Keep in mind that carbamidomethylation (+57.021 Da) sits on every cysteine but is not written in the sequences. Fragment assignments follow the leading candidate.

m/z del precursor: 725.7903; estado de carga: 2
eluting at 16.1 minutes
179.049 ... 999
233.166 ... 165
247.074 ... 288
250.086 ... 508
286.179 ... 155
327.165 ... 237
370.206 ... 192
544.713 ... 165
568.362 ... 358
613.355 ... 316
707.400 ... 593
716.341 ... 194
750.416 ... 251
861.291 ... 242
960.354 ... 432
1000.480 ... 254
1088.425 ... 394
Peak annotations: y1 179.049; b2 247.074; y2 250.086; b9(2+) 544.713; b7 861.291; b8 960.354; b9 1088.425
Sequence: MDCSETHVQLAC, probability 0.99
Mods: only the fixed ones; Elemental formula: C56H91N17O22S3; Calculated monoisotopic mass: 1449.5687 Da; Explained intensity: 53%; Bonds covered: 6 of 11; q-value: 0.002; Specificity: one end was not made by the enzyme

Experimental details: Origin (species): Mustela nigripes. Cleaved with trypsin.